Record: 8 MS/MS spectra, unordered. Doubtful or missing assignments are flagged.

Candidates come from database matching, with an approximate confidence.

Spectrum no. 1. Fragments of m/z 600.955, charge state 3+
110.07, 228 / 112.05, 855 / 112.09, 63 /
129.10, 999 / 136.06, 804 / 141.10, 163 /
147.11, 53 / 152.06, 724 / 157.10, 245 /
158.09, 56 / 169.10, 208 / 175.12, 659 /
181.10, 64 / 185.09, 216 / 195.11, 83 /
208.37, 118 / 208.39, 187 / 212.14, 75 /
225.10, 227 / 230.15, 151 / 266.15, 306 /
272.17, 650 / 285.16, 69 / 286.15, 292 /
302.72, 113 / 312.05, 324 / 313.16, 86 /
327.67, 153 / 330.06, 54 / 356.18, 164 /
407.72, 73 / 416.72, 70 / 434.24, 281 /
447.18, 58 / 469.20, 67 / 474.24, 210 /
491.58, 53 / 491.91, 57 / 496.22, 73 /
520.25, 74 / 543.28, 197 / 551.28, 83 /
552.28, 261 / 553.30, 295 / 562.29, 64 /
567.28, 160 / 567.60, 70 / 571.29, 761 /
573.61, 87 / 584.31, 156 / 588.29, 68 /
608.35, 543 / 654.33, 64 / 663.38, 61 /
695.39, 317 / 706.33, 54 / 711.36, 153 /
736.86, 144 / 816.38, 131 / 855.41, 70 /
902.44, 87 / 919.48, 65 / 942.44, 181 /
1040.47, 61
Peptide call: TKPPAPAPSGSGT[Phospho]PGNQR with an M+1 precursor - highly likely, 95%
Modified residues: phosphorylation on T13; Cleavages seen: 5 of 17; Protein's organism: Neurospora crassa; Observed mass: 1799.843 Da (M+1 peak)
Peak labels: y5 (571.29), y1 (175.12), internal-PPA (266.15), y5²⁺ (286.15), internal-PPAPA (434.24), y4 (474.24), y10-H3PO4 (942.44), y7-H3PO4²⁺ (356.18), y6-H3PO4²⁺ (327.67), y7-H3PO4 (711.36), b2 (230.15), y16-H3PO4²⁺ (736.86), b2-H2O (212.14), y11-H3PO4²⁺ (520.25), y9-H3PO4 (855.41), y6-H3PO4 (654.33), imm(R-NH3) (112.09), b7 (663.38), y1-NH3 (158.09)

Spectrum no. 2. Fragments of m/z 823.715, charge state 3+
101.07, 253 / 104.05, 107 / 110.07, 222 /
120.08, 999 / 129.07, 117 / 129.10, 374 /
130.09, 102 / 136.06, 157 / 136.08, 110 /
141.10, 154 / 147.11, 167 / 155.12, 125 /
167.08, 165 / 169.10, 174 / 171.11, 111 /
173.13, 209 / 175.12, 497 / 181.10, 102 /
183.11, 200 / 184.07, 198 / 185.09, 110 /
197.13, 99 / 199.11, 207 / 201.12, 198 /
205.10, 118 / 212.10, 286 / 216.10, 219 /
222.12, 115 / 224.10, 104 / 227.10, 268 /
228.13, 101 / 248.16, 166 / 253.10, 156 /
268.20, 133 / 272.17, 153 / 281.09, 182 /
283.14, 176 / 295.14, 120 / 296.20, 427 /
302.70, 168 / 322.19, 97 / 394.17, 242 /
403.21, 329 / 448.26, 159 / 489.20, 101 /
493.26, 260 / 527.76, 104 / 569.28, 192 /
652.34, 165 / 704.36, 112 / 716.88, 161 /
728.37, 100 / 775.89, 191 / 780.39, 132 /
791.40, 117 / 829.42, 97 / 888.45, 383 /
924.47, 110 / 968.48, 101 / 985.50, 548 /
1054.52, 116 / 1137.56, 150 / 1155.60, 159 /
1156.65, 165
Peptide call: FGLGGPRGSFSSAGGSS[Phospho]VQSSMVTK with an M+1 precursor - less likely, 30% / FGLGGPRGSFSSAGGS[Phospho]SVQSSMVTK with an M+1 precursor - less likely, 25% / FGLGGPRGSFSS[Phospho]AGGSSVQSSMVTK with an M+1 precursor - less likely, 15% / FGLGGPRGSFS[Phospho]SAGGSSVQSSMVTK with an M+1 precursor - less likely, 10% / something else - less likely, 20%
Protein's organism: Neurospora crassa; Observed mass: 2468.123 Da (M+1 peak)
Peak labels (first sequence): imm(F) (120.08), y1-H2O (129.10), imm(Q) (101.07), y1 (147.11), y2 (248.16), y6 (652.34), y7 (780.39), b2 (205.10), imm(M) (104.05), y1-NH3 (130.09), b9 (829.42)

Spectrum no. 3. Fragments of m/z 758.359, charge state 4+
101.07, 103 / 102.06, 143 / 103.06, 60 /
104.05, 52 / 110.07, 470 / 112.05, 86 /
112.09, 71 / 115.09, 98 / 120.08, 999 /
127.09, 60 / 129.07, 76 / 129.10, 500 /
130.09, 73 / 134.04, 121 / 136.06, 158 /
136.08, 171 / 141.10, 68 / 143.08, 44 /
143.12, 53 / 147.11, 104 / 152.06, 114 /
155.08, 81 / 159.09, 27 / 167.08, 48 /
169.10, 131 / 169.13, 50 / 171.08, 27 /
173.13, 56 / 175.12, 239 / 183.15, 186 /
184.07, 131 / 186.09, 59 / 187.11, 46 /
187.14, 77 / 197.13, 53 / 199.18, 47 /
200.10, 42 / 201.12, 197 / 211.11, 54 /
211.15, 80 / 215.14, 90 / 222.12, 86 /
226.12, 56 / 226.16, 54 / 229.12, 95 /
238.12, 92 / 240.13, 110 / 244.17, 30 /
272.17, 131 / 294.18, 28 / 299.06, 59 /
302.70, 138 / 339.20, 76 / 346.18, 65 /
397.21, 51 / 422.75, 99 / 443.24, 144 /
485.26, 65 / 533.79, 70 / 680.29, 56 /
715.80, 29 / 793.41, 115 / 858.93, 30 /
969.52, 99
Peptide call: no peptide assigned
Observed mass: 3029.407 Da

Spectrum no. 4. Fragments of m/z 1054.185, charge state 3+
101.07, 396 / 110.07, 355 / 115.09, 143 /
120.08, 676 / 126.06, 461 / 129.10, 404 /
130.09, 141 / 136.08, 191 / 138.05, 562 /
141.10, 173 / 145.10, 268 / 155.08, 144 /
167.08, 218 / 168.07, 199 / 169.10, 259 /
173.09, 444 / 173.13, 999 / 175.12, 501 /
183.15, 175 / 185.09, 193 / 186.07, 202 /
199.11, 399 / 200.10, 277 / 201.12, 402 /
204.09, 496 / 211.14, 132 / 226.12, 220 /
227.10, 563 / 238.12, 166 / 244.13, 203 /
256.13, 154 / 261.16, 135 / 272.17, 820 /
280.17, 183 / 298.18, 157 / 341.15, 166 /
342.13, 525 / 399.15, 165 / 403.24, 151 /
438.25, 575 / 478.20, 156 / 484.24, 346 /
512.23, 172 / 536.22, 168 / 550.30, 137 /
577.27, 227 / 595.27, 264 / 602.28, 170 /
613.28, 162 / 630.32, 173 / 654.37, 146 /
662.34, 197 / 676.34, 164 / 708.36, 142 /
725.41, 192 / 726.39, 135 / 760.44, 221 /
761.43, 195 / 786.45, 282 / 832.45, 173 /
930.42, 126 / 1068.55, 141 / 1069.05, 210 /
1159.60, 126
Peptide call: TVPEDGLTLPENHVVATEDVIAVSHPS[Phospho]PR with an M+1 precursor - highly likely, 90%
Modified residues: phosphorylation on S27; Cleavages seen: 6 of 28; Protein's organism: Neurospora crassa; Observed mass: 3159.533 Da (M+1 peak)
Peak labels: a2 (173.13), y2 (272.17), y4-H3PO4 (438.25), internal-PED (342.13), y1 (175.12), b2 (201.12), imm(H) (110.07), internal-PENHV (577.27), y20-H3PO4²⁺ 13C (1069.05), y6-H3PO4 (662.34), b3-H2O (280.17), y8-H3PO4 (832.45), internal-PEDGL (512.23), y4 (536.22), internal-PEN (341.15), internal-PEDG (399.15), internal-PENHVV (676.34), internal-PEDGLT (613.28), b3 (298.18), internal-PENH (478.20), y20-H3PO4²⁺ (1068.55), y8 (930.42)

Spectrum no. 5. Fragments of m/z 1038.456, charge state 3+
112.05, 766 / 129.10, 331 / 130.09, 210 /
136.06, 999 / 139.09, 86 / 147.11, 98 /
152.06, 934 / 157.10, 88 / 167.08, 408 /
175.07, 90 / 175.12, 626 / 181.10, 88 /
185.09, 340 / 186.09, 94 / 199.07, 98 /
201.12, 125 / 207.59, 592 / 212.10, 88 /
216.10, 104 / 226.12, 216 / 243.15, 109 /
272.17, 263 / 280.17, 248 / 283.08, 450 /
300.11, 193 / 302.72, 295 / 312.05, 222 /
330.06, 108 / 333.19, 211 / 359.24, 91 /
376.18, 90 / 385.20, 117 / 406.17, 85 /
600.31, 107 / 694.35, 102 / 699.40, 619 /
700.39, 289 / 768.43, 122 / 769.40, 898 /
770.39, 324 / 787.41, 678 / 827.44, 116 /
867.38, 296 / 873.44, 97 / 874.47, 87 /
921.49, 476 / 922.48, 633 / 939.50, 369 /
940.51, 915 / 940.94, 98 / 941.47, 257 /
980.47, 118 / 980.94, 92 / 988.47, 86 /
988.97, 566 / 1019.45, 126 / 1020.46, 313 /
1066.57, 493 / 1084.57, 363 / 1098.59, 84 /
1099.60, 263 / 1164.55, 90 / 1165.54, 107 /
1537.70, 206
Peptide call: SSGSPSNNQNSNGQSQSNAT[Phospho]PSLPNGVSGTR with an M+2 precursor - less likely, 20% / SSGSPSNNQNSNGQSQSNATPSLPNGVS[Phospho]GTR with an M+2 precursor - less likely, 15% / SSGSPSNNQNSNGQSQSNATPS[Phospho]LPNGVSGTR with an M+2 precursor - less likely, 10% / something else - about even, 55%
Observed mass: 3112.346 Da (M+2 peak)
Peak labels (first sequence): y8-H2O (769.40), y8 (787.41), y1 (175.12), y11-H2O (1066.57), y11 (1084.57), y8-NH3 (770.39), y3 (333.19), y15 (1537.70), y8-H2O²⁺ (385.20), b2 (175.07)

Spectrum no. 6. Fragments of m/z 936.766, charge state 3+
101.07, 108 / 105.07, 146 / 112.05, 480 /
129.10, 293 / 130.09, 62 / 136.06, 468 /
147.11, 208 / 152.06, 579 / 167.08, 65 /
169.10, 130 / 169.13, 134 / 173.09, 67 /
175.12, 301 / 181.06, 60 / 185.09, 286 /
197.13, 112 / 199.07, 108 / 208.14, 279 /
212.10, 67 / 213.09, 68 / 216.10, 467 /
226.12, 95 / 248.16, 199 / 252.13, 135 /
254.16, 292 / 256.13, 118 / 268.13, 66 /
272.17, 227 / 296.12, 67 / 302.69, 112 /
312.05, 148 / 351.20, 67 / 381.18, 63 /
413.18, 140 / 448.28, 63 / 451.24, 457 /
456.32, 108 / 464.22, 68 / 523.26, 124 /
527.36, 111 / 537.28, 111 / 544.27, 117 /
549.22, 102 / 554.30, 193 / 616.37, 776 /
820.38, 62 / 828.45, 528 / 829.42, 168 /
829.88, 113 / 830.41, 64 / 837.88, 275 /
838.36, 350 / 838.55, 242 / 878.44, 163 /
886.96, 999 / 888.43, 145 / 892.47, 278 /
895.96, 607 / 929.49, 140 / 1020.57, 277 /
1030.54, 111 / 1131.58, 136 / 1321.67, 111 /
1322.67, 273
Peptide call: SQSQLS[Phospho]NSNSSTTTTATTTPDPATVTK with an M+2 precursor - less likely, 20% / SQSQLSNSNSSTTTT[Phospho]ATTTPDPATVTK with an M+2 precursor - less likely, 15% / SQSQLSNS[Phospho]NSSTTTTATTTPDPATVTK with an M+2 precursor - less likely, 15% / SQSQLSNSNSSTTT[Phospho]TATTTPDPATVTK with an M+2 precursor - less likely, 10% / something else - about even, 40%
Observed mass: 2807.276 Da (M+2 peak)
Peak labels (first sequence): y6 (616.37), y8 (828.45), b2 (216.10), y1-H2O (129.10), y1 (147.11), y2 (248.16), y9 (929.49), b4-H2O (413.18), y11 (1131.58), b5 (544.27), y10 (1030.54), b2-NH3 (199.07), imm(Q) (101.07), internal-PDPA (381.18), y4 (448.28), y1-NH3 (130.09)

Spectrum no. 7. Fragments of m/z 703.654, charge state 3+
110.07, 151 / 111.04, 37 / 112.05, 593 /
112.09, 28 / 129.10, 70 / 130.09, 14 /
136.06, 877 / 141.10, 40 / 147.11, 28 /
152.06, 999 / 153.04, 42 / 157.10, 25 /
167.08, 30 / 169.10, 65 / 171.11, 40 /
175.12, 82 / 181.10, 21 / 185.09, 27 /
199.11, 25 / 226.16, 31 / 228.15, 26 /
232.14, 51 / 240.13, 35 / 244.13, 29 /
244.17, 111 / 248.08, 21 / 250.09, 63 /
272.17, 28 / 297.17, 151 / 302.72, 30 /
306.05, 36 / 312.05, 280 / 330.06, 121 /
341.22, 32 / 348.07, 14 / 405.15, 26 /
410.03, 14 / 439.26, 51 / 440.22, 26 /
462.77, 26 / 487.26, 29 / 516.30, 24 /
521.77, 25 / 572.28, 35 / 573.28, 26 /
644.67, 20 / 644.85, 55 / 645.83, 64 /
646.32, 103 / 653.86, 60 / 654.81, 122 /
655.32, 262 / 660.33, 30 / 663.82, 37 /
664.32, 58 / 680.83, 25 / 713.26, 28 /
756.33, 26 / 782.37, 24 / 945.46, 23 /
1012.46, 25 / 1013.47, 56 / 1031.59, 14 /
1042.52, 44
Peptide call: ESHS[Phospho]PIHPTPAATTNGGEPK with an M+1 precursor - about even, 60% / ESHSPIHPT[Phospho]PAATTNGGEPK with an M+1 precursor - less likely, 5% / ES[Phospho]HSPIHPTPAATTNGGEPK with an M+1 precursor - less likely, 5% / something else - less likely, 30%
Observed mass: 2107.940 Da (M+1 peak)
Peak labels (first sequence): imm(H) (110.07), y2 (244.17), y1-H2O (129.10), y11 (1042.52), y12²⁺ (572.28), y2-H2O (226.16), y5²⁺ (244.13), y5 (487.26), y1 (147.11), b6-H2O (713.26), y11²⁺ (521.77), y14-NH3²⁺ (680.83), y10 (945.46), y1-NH3 (130.09)

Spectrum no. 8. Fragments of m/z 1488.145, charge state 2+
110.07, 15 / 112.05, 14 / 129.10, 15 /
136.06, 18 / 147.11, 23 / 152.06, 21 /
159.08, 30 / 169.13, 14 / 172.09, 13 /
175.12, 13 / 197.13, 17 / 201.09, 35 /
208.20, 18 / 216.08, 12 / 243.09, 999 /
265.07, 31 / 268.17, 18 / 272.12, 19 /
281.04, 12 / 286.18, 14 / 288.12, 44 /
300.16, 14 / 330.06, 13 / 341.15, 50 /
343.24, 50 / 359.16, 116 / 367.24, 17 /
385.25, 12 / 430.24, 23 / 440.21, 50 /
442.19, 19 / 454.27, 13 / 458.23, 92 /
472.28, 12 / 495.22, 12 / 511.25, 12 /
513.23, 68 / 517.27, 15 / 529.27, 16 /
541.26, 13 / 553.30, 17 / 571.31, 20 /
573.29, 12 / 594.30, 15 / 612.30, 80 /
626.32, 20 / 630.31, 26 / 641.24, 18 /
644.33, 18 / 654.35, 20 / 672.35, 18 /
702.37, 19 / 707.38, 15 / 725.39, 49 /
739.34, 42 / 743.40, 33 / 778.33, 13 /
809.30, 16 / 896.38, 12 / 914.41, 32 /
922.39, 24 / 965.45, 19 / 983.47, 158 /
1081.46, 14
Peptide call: SAEAVITAIPTS[Phospho]DEEGEIPS[Phospho]DTEEPVK with an M+1 precursor - about even, 60% / SAEAVITAIPT[Phospho]SDEEGEIPS[Phospho]DTEEPVK with an M+1 precursor - less likely, 25% / something else - less likely, 15%
Protein's organism: Neurospora crassa; Observed mass: 2974.275 Da (M+1 peak)
Peak labels (first sequence): y9-H3PO4 (983.47), b4 (359.16), b5 (458.23), y3 (343.24), b4-H2O (341.15), b5-H2O (440.21), b8-H2O (725.39), b3 (288.12), b8 (743.40), b2 (159.08), y1 (147.11), b6 (571.31), b7-H2O (654.35), internal-AEA (272.12), y6 (702.37), b7 (672.35), internal-ITA-H2O (268.17), b6-H2O (553.30), y1-H2O (129.10), y9 (1081.46), internal-ITA (286.18), internal-EAV (300.16), y4-H2O (454.27), internal-AVIT (385.25), y4 (472.28)

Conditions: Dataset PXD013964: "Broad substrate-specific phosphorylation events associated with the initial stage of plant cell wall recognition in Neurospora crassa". The sample under study is from Neurospora crassa. Digestion was done with trypsin. The experiment used Q Exactive as its mass spectrometer.